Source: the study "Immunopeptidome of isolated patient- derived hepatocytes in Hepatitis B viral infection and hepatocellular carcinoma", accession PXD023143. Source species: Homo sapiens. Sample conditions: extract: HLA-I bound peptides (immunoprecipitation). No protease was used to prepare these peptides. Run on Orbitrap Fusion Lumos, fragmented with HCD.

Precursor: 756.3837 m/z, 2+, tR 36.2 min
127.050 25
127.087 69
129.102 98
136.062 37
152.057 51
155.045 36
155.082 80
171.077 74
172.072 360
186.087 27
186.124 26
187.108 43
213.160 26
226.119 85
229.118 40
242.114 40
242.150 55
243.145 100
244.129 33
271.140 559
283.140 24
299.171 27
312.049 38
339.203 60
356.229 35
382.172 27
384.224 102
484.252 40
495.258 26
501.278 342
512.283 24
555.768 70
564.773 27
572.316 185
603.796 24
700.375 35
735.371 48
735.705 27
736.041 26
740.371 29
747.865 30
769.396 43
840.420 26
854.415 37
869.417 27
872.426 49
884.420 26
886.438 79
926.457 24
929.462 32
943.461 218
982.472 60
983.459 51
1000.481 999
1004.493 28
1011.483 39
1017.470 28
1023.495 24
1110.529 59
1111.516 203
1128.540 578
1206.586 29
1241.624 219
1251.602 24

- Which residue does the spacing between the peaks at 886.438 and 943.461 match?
  The interval measures 57.023 and matches glycine (G), residue mass 57.021.

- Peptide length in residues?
  Number of residues: 15.

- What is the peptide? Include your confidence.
  GNVLQGGEGQAPTRQ
Est. probability: 99%

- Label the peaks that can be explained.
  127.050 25 ?
127.087 69 ?
129.102 98 ?
136.062 37 ?
152.057 51 ?
155.045 36 b2-17
155.082 80 ?
171.077 74 ?
172.072 360 b2
186.087 27 int QG
186.124 26 ?
187.108 43 ?
213.160 26 int VL
226.119 85 ?
229.118 40 ?
242.114 40 ?
242.150 55 int LQ
243.145 100 a3
244.129 33 ?
271.140 559 b3
283.140 24 ?
299.171 27 int LQG
312.049 38 ?
339.203 60 ?
356.229 35 a4
382.172 27 ?
384.224 102 b4
484.252 40 y4-17
495.258 26 b5-17
501.278 342 y4
512.283 24 b5
555.768 70 y11-18(2+)
564.773 27 y11(2+)
572.316 185 y5
603.796 24 ?
700.375 35 y6
735.371 48 ?
735.705 27 ?
736.041 26 ?
740.371 29 y7-17
747.865 30 precursor-17(2+)
769.396 43 ?
840.420 26 ?
854.415 37 ?
869.417 27 y8-17
872.426 49 ?
884.420 26 ?
886.438 79 y8
926.457 24 ?
929.462 32 ?
943.461 218 y9
982.472 60 y10-18
983.459 51 y10-17
1000.481 999 y10
1004.493 28 ?
1011.483 39 b11
1017.470 28 ?
1023.495 24 ?
1110.529 59 y11-18
1111.516 203 y11-17
1128.540 578 y11
1206.586 29 ?
1241.624 219 y12
1251.602 24 ?

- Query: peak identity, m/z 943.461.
  That's y9 at m/z 943.461, in other words the last 9 residues (GEGQAPTRQ), charge 1+.

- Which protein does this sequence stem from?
  Acetyl-CoA acetyltransferase, mitochondrial (ACAT1, P24752), residues 92 to 106.

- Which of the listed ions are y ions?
  y4, y5, y6, y8, y9, y10, y11 and y12.

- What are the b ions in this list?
  b2, b3, b4, b5 and b11.